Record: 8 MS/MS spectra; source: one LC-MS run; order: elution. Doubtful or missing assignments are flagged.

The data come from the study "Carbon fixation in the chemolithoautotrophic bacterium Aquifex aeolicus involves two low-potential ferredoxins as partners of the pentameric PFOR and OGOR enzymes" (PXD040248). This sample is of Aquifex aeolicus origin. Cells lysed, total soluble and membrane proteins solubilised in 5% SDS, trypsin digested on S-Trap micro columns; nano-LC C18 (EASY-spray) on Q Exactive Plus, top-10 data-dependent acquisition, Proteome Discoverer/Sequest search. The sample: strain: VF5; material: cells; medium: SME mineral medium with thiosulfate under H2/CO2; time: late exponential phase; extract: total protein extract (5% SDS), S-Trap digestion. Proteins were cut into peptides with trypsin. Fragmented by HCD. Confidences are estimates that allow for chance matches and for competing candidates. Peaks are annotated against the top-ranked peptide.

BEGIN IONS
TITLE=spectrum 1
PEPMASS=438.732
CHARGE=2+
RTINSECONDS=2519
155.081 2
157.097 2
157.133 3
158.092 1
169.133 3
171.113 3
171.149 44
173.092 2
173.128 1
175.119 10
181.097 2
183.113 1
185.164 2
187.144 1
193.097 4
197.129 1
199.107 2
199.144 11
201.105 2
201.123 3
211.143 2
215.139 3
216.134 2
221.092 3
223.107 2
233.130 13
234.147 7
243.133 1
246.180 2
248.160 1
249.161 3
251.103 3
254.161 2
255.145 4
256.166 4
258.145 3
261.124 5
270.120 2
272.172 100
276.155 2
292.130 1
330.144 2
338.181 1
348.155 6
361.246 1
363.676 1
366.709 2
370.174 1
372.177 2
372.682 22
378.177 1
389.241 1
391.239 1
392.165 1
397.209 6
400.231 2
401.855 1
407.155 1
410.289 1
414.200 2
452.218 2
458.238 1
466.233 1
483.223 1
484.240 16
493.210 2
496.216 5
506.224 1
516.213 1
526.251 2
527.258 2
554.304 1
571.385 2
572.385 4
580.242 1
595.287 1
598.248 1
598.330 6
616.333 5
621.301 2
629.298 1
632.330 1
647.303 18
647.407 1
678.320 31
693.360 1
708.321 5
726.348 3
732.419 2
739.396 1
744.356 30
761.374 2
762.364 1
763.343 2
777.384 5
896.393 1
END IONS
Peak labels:
175.119  y1 +R
272.172  y2 +P
458.238  y4 +AD
621.301  y5 +Y
678.320  y6 +G
777.384  y7 +V
199.144  b2 +VV
256.166  b3 +G
158.092  y1-NH3
254.161  y2-H2O
255.145  y2-NH3
370.174  y3-NH3
171.149  a2
157.097  VG internal
193.097  GY-CO internal
221.092  GY internal
292.130  GYA internal
407.155  GYAD internal
Proposed peptide: VVGYADPR
Match probability: 0.99
Alternatives: none close
Calculated mass: 875.4501 Da
Share of listed intensity explained: 47%
Backbone bonds with an ion: 6 of 7
Protein's organism: Aquifex aeolicus

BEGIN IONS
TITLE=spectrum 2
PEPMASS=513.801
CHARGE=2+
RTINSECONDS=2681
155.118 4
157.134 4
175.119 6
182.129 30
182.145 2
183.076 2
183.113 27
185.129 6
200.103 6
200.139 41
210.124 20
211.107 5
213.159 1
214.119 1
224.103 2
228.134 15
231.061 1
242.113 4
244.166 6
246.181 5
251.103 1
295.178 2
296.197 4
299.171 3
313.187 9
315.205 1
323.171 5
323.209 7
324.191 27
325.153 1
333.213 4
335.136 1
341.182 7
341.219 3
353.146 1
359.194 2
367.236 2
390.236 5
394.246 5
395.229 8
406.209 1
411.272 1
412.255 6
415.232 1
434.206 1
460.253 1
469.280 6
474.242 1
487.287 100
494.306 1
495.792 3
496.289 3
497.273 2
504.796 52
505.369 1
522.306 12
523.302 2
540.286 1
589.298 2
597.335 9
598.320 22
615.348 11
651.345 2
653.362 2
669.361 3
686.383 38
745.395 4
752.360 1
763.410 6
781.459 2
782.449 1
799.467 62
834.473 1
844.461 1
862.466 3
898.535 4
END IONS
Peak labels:
246.181  y2 +VK
333.213  y3 +S
390.236  y4 +G
487.287  y5 +P
615.348  y6 +Q
686.383  y7 +A
799.467  y8 +L
898.535  y9 +V
228.134  b2 +QV
341.219  b3 +L
412.255  b4 +A
315.205  y3-H2O
469.280  y5-H2O
597.335  y6-H2O
598.320  y6-NH3
299.171  y6-H2O(2+)
669.361  y7-NH3
781.459  y8-H2O
210.124  b2-H2O
211.107  b2-NH3
323.209  b3-H2O
324.191  b3-NH3
394.246  b4-H2O
395.229  b4-NH3
522.306  b5-H2O
763.410  b8-H2O
200.139  a2
504.796  precursor-H2O(2+)
157.134  LA-CO internal
185.129  LA internal
200.103  AQ internal
213.159  VL internal
224.103  PGS-H2O internal
242.113  PGS internal
313.187  LAQ internal
341.182  PGSV internal
Proposed peptide: QVLAQPGSVK
Match probability: 0.99
Alternatives: none close
Calculated mass: 1025.5869 Da
Share of listed intensity explained: 79%
Backbone bonds with an ion: 8 of 9
Protein's organism: Aquifex aeolicus

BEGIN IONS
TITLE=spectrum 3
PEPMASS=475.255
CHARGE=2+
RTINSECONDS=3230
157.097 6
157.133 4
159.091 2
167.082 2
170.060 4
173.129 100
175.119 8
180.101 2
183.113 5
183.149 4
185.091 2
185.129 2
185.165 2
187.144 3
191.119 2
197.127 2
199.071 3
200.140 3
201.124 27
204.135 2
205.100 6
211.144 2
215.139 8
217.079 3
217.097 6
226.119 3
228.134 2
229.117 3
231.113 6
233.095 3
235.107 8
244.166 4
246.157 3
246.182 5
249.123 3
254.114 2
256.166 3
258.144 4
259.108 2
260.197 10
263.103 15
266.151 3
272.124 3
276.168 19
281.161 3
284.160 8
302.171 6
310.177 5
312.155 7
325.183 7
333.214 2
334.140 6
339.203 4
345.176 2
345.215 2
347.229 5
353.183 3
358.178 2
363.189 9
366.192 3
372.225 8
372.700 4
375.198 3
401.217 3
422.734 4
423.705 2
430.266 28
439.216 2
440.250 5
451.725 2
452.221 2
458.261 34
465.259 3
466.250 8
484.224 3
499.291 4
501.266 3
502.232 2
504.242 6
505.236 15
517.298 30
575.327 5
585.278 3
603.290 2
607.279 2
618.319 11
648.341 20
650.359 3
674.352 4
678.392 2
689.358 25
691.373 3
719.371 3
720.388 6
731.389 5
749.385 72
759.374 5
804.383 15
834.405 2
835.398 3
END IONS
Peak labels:
246.182  y2 +VK
333.214  y3 +S
430.266  y4 +P
517.298  y5 +S
648.341  y6 +M
749.385  y7 +T
375.198  y7(2+)
201.124  b2 +SL
302.171  b3 +T
499.291  y5-H2O
366.192  y7-H2O(2+)
422.734  y8-H2O(2+)
183.113  b2-H2O
284.160  b3-H2O
502.232  b5-H2O
173.129  a2
466.250  precursor-H2O(2+)
157.097  SP-CO internal
167.082  SP-H2O internal
185.091  SP internal
187.144  LT-CO internal
197.127  LT-H2O internal
205.100  TM-CO internal
215.139  LT internal
233.095  TM internal
254.114  SPS-H2O internal
272.124  SPS internal
Proposed peptide: SLTMSPSVK
Match probability: 0.99
Alternatives: none close
Calculated mass: 948.4950 Da
Share of listed intensity explained: 49%
Backbone bonds with an ion: 6 of 8
Protein's organism: Aquifex aeolicus

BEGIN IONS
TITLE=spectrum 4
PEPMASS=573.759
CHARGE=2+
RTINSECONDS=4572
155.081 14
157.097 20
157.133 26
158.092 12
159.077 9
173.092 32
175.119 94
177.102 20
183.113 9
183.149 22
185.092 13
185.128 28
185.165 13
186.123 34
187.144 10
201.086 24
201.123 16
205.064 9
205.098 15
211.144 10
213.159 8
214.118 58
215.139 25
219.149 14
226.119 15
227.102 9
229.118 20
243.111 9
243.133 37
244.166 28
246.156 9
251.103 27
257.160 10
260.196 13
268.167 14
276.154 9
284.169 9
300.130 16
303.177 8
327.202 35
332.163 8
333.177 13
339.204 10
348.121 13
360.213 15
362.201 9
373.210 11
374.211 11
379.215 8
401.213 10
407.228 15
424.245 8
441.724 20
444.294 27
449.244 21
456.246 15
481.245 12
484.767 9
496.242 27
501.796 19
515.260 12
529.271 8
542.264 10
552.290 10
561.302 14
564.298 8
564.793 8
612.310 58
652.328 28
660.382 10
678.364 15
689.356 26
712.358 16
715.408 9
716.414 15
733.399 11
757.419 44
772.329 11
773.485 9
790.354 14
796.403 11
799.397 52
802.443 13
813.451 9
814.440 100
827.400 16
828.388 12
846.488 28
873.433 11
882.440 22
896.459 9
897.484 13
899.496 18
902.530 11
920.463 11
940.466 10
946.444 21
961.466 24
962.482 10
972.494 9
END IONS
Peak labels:
276.154  y2 +EK
333.177  y3 +G
496.242  y4 +Y
652.328  y6 +GV
799.397  y7 +F
201.086  b2 +AE
348.121  b3 +M(ox)
882.440  y8-CH4SO
173.092  a2
Proposed peptide: AEM(ox)FGVYGEK
Match probability: 0.80
Alternatives: none close

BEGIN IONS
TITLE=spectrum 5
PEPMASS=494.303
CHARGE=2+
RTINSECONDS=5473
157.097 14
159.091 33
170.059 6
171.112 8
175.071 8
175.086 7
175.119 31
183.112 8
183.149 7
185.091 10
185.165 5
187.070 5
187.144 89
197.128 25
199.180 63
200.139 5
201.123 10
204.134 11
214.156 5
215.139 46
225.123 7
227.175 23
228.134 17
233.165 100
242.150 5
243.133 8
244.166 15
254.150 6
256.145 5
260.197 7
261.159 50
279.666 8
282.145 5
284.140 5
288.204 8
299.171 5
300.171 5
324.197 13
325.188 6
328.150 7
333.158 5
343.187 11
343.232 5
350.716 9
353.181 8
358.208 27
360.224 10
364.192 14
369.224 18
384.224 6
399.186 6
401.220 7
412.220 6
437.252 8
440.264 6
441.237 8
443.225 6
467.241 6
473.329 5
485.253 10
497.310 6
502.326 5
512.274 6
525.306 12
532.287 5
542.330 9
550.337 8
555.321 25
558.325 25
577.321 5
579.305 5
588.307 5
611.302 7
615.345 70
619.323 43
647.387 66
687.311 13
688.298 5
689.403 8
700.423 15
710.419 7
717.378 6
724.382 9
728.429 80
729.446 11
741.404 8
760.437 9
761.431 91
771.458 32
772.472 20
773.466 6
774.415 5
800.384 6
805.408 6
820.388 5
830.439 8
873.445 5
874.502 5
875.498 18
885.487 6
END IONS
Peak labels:
175.119  y1 +R
437.252  y3 +YV
550.337  y4 +I
647.387  y5 +P
324.197  y5(2+)
761.431  y6 +N
227.175  b2 +LI
199.180  a2
Proposed peptide: LINPIYVR
Match probability: 0.99
Alternatives: none close
Calculated mass: 986.5913 Da
Share of listed intensity explained: 19%
Backbone bonds with an ion: 5 of 7
Protein's organism: Aquifex aeolicus

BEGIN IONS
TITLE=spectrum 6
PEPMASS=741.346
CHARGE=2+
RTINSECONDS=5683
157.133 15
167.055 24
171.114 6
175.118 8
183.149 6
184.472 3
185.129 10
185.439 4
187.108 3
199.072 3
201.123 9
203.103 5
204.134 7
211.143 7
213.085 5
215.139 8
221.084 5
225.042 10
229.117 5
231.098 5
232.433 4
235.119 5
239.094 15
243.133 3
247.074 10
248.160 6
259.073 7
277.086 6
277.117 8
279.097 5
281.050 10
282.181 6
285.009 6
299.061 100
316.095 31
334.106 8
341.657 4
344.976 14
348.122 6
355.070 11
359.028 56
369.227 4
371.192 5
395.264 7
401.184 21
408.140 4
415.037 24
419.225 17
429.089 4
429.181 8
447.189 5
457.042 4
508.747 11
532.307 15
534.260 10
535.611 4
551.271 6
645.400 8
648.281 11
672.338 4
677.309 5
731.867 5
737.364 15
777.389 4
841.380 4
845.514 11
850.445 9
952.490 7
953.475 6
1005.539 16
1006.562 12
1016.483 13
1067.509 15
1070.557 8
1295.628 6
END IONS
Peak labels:
204.134  y2 +GK
419.225  y4 +SQ
532.307  y5 +L
845.514  y8 +SLL
1005.539  y9 +C(cam)
247.074  b2 +MD
348.122  b3 +T
187.108  y2-NH3
Proposed peptide: MDTEC(cam)SLLLSQGK
Match probability: 0.90
Alternatives: none close
Calculated mass: 1480.6902 Da
Share of listed intensity explained: 11%
Backbone bonds with an ion: 7 of 12
Protein's organism: Aquifex aeolicus

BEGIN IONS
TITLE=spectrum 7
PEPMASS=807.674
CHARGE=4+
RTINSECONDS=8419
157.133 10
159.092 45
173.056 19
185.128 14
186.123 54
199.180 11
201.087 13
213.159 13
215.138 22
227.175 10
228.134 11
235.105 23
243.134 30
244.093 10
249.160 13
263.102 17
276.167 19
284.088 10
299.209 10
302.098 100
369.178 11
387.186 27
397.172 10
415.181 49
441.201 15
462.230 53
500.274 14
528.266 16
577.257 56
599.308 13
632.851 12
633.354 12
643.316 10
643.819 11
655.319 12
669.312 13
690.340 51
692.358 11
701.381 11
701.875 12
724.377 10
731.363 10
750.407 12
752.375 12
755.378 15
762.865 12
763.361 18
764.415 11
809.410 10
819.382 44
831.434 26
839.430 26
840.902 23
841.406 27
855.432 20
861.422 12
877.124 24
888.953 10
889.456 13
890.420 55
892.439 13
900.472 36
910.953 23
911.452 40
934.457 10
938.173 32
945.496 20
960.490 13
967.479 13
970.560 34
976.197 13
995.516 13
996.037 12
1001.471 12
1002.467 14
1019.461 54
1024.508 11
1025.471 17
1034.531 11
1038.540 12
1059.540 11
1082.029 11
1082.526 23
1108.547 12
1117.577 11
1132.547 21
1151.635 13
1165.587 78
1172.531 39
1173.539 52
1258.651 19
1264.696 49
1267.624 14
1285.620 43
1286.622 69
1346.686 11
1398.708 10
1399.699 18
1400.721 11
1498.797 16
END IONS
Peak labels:
1264.696  y11
632.851  y11(2+)
701.381  y12(2+) +H
1498.797  y13 +P
500.274  y13(3+)
831.434  y14(2+) +Y
888.953  y15(2+) +D
945.496  y16(2+) +I
1059.540  y18(2+) +EV
1165.587  y20(2+) +PD
900.472  y24(3+)
938.173  y25(3+) +I
764.415  y27(4+) +EI
173.056  b2 +N(deam)G
302.098  b3 +E
415.181  b4 +I
528.266  b5 +I
599.308  b6 +A
1108.547  y19-NH3(2+)
284.088  b3-H2O
397.172  b4-H2O
752.375  b8-NH3
387.186  a4
228.134  VGA internal
299.209  IGK internal
441.201  PDEV internal
669.312  PDEVID internal
633.354  y11(2+)+i
889.456  y15(2+)+i
Proposed peptide: N(deam)GEIIAIGKPDEVIDYPHPYIQEFVGAIK at M+1
Match probability: 0.85
Alternatives: none close
Calculated mass: 3225.6598 Da
Share of listed intensity explained: 30%
Backbone bonds with an ion: 13 of 28
Protein's organism: Aquifex aeolicus

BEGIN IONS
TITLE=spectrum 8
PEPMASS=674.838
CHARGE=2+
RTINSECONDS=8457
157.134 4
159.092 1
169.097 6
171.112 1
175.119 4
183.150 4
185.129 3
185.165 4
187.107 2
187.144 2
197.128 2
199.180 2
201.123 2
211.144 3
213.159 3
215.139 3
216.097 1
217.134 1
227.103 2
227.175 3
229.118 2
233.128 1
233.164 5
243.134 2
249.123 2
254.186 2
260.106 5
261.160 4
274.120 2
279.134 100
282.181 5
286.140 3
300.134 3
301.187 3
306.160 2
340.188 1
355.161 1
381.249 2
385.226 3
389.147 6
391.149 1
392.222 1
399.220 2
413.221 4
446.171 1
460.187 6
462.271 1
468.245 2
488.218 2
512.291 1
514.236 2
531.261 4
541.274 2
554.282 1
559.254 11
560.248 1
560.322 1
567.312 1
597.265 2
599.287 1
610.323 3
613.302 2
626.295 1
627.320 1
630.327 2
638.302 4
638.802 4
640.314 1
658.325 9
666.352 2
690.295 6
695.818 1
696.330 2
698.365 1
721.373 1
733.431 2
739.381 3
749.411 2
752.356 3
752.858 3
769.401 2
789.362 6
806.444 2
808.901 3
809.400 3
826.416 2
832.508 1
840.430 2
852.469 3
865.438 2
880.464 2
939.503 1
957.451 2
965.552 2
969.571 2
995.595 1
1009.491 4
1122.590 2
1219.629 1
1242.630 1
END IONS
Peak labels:
279.134  y2 +PY
392.222  y3 +I
260.106  b2 +VC(cam)
488.218  b4 +LD
559.254  b5 +A
658.325  b6 +V
789.362  b7 +M
957.451  b9 +PA
640.314  b6-H2O
531.261  a5
630.327  a6
282.181  PAI internal
286.140  DAV internal
389.147  C(cam)LD internal
413.221  MPAI internal
460.187  C(cam)LDA internal
Proposed peptide: VC(cam)LDAVMPAIPY
Match probability: 0.99
Alternatives: none close
Calculated mass: 1347.6567 Da
Share of listed intensity explained: 47%
Backbone bonds with an ion: 7 of 11
Protein's organism: Aquifex aeolicus